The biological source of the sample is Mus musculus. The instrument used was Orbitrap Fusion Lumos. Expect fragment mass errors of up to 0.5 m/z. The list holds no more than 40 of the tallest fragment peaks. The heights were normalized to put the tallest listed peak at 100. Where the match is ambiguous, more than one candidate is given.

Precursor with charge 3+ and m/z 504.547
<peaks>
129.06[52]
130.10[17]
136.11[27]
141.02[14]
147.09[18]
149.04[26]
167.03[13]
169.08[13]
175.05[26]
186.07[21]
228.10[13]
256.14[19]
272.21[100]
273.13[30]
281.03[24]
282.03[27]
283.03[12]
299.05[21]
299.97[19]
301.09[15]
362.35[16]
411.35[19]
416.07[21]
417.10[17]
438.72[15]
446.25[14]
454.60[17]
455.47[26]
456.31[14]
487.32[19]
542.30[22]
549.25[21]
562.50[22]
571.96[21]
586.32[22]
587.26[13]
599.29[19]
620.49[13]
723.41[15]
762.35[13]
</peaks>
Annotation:
y1 +R: 175.05
y2 +P: 272.21
y7^2: 411.35
b2 +AG: 129.06
b3 +G: 186.07
y6-H3PO4: 586.32
y7-H3PO4^2: 362.35
y10^2 or b13-H3PO4^2: 571.96
y11^2 or b14-H3PO4^2: 620.49
immonium Y: 136.11
Rank 1: AGGSPASYHGSTS[Phospho]PR, moderate, 80%; else AGGSPASYHGS[Phospho]TSPR, very low, 10%; else AGGSPASYHGST[Phospho]SPR, very low, 10%
Too few site-determining ions to place the modification firmly.
From protein: Epsin-2 (Epn2, Q8CHU3)
Protein's organism: Mus musculus
Measured neutral mass: 1510.619 Da